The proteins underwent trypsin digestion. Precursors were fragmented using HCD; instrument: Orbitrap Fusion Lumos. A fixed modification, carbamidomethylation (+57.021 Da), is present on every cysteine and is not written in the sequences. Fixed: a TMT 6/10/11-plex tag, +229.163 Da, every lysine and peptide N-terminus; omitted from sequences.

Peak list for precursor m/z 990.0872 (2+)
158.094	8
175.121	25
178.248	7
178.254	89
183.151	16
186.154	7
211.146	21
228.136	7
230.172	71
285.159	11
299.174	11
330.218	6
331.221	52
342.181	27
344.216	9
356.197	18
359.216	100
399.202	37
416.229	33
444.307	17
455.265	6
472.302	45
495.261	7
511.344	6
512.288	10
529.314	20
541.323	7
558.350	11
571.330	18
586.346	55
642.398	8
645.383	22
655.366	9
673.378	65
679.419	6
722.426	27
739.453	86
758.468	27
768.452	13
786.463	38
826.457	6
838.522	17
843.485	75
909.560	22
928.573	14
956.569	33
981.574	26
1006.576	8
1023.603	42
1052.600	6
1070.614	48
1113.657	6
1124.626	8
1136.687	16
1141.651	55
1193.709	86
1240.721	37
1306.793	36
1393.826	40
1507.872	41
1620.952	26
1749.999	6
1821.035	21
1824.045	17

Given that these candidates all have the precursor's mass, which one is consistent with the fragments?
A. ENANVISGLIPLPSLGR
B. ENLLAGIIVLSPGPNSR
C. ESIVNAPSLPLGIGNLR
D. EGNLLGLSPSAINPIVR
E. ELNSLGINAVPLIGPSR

ELNSLGINAVPLIGPSR, candidate E.

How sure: secure, 99%
Peaks accounted for:
158.094 y1-17
175.121 y1
183.151 int. PL-28
211.146 int. PL
228.136 int. LN
230.172 intact tag
285.159 int. GIN
299.174 int. INA
331.221 a1
342.181 y3-17
356.197 int. GINA
359.216 b1
399.202 y4-17
416.229 y4
444.307 a2
472.302 b2
512.288 y5-17
529.314 y5
558.350 a3
586.346 b3
642.398 y6
645.383 y13-17^2
655.366 b4-18
673.378 b4
722.426 y7-17
739.453 y7
758.468 a5
768.452 b5-18
786.463 b5
826.457 b6-17
838.522 y8
843.485 b6
909.560 y9
928.573 a7
956.569 b7
981.574 prec-17^2
1006.576 y10-17
1023.603 y10
1052.600 b8-18
1070.614 b8
1113.657 a9
1124.626 b9-17
1136.687 y11
1141.651 b9
1193.709 y12
1240.721 b10
1306.793 y13
1393.826 y14
1507.872 y15
1620.952 b14